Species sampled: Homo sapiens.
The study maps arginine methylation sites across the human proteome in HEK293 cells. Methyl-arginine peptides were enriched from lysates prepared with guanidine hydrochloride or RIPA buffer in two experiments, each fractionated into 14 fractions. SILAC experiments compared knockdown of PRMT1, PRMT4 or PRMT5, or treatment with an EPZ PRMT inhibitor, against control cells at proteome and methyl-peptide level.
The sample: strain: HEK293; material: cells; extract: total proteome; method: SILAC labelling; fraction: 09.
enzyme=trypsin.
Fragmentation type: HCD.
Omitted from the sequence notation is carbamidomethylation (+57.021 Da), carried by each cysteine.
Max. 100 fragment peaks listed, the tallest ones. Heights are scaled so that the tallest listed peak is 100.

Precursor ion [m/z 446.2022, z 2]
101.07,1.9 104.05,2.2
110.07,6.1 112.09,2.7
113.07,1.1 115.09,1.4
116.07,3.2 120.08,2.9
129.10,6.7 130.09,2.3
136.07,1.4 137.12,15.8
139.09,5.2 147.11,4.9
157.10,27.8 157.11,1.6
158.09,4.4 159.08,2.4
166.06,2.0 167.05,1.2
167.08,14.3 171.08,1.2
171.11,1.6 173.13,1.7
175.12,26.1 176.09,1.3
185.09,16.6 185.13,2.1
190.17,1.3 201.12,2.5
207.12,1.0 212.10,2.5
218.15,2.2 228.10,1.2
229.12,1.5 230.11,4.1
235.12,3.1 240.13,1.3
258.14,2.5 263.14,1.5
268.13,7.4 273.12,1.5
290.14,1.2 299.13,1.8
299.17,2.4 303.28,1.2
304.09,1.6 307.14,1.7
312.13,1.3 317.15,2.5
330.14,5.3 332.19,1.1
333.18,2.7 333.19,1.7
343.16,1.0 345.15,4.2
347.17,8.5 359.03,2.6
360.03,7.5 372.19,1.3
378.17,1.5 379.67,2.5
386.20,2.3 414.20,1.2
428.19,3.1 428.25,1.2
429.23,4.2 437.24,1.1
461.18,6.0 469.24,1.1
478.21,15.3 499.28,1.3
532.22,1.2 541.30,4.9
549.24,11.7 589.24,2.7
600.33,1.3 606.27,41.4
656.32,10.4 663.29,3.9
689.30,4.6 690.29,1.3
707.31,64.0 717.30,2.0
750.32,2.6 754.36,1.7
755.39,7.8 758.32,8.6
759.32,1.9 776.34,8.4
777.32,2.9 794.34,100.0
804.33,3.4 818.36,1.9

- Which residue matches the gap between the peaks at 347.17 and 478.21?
  The gap is 131.04, which matches methionine (M), residue mass 131.04.

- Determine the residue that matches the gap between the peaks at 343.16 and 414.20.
  The separation is 71.04, consistent with alanine (A) at residue mass 71.04.

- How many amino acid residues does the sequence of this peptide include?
  Its length is 9 residues.

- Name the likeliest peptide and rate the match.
  PSTGAMGDR
Reliability: high

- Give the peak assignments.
  104.05 (immonium M); 112.09 (immonium R-NH3); 157.10 (a2); 157.11 (y1-H2O); 158.09 (y1-NH3); 159.08 (internal-TG); 167.08 (b2-H2O); 175.12 (y1); 185.09 (b2); 212.10 (internal-TGA-H2O); 230.11 (internal-TGA); 258.14 (a3); 268.13 (b3-H2O); 273.12 (y2-NH3); 290.14 (y2); 304.09 (internal-MGD); 317.15 (internal-STGA); 330.14 (y3-NH3); 343.16 (b4); 345.15 (y7-H2O²⁺); 347.17 (y3); 386.20 (a5); 414.20 (b5); 461.18 (y4-NH3); 478.21 (y4); 532.22 (y5-NH3); 549.24 (y5); 589.24 (y6-NH3); 606.27 (y6); 689.30 (y7-H2O); 690.29 (y7-NH3); 707.31 (y7); 776.34 (y8-H2O); 777.32 (y8-NH3); 794.34 (y8)

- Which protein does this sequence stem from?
  ATP-dependent RNA helicase DDX42 (DDX42, Q86XP3), residues 687 to 695.

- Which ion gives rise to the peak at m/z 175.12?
  The ion at m/z 175.12 is y1, corresponding to the last residue (R), charge 1+.